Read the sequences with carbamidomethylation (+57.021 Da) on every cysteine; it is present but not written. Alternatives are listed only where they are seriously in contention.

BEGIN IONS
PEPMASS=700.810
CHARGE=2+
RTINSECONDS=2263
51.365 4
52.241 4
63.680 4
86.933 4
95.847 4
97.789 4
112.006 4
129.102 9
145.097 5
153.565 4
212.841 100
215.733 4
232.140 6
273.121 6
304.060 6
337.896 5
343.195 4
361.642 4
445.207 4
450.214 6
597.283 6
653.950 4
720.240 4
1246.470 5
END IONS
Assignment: ATSNAETEFAM[+15.9949]GR
Confidence: 90%
Other contenders: nothing close
Molecular formula: C56H89N17O23S
Intensity explained: 13%
Bond coverage: 4 of 12
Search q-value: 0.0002
Protein: Fatty acid synthase subunit alpha, fungi type (CNAG_02100, J9VSX5)
Residues: 916-928
Fragment assignments:
y2	232.140
y4	450.214
y5	597.283
b5	445.207
a2	145.097

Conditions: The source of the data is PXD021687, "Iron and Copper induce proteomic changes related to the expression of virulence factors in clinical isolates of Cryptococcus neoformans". Sample organism: Cryptococcus neoformans VNI. Experimental condition: strain: clinical isolate 2807 (VNI); material: cytoplasmic protein extract of yeast cells; medium: minimal medium. Enzymatic digestion was performed using trypsin. MS/MS acquired on Q Exactive HF.